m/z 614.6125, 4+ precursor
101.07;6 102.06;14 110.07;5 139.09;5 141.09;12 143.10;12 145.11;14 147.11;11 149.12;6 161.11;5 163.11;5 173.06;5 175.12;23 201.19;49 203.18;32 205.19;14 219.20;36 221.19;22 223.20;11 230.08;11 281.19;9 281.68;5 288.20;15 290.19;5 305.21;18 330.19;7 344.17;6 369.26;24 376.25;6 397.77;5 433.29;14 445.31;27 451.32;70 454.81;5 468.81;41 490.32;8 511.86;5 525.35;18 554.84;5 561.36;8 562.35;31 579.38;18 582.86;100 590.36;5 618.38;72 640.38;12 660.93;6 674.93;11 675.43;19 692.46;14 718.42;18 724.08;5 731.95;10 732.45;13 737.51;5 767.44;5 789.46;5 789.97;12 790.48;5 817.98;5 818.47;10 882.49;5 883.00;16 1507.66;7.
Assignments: y1 (451.32), y2 (579.38), y2++ (290.19), y3 (692.46), b1 (737.51), b1++ (369.26), b2++ (397.77), b3++ (433.29), b4++ (468.81), b5++ (525.35), b6++ (582.86), b7++ (618.38), b8++ (674.93), b9++ (731.95), b10++ (789.46), b11++ (817.98), b12++ (882.49), y2-H2O (561.36), y2-NH3 (562.35), y3-NH3 (675.43), int DG (173.06), int ND (230.08), imm Q (101.07), imm E (102.06), whole tag (305.21), b9++ isotope (732.45)
First choice: (itraq8)-K(itraq8)GAAIDALNDGELQK(itraq8)
Estimated confidence: near certain
Molecular formula: C86[13C]21H183N28[15N]3O33; Theoretical neutral mass: 2454.4210 Da; Precursor mass error: -0.0 ppm; Explained intensity: 54%; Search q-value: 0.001; Precursor neutral mass: 2454.421 Da; Order not fixed by the main ion series: none

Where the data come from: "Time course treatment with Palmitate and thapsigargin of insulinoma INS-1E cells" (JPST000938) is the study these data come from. The sample was prepared from Rattus rattus. Recorded for this sample: material: INS-1E insulinoma cells; strain: INS-1E. The protease here was trypsin. Acquisition details: instrument LTQ Orbitrap Velos, fragmentation HCD.